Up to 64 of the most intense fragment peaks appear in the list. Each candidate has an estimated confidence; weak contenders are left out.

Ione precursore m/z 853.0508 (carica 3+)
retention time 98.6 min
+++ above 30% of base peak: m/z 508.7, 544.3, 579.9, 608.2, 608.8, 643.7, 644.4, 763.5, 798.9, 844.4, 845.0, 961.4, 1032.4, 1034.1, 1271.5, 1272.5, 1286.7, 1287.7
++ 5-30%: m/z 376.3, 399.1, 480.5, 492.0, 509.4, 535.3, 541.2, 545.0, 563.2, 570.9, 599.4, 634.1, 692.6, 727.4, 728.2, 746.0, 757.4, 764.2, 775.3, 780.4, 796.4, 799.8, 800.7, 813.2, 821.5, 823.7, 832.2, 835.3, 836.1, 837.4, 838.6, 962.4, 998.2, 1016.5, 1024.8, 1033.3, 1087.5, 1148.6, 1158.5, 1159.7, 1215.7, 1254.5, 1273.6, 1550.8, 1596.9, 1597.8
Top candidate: [TMT6plex]-IDDEEGAGAAGAPAAAPTEAAGGDDE
Assignment confidence: 0.90
Mods: a TMT 6/10/11-plex tag on the N-terminus
Elemental formula: C101[13C]4H162N27[15N]O46
Theoretical neutral mass: 2556.1303 Da
Explained intensity: 42%
Protein's organism: Paratrimastix pyriformis
Neutral mass: 2556.131 Da
Order not shown by the fragments: I1-G8, P17-E19, G22-E26
Fragment ions:
1271.5 → y14+
1272.5 → y14+ 13C
763.5 → b15++ or y8+
1286.7 → b12+
579.9 → b10++
961.4 → y10+
798.9 → b16++
1287.7 → b12+ 13C
1032.4 → y11+
1596.9 → b16+
492.0 → y5+
563.2 → y6+
1597.8 → b16+ 13C
634.1 → y7+
998.2 → b20++
728.2 → b14++
1087.5 → b9+
1158.5 → b10+
1016.5 → b8+
1215.7 → b11+
692.6 → b13++

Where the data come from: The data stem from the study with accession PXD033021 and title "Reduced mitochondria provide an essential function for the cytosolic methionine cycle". The sample comes from Paratrimastix pyriformis. Conditions of this sample: material: cells; tmt channels: differential centrifugation subcellular fractions (LOPIT). Proteins were cut into peptides with trypsin. Instrument: Orbitrap Fusion (fragmentation by CID). Fragment masses are of low resolution, good to about 0.5 m/z.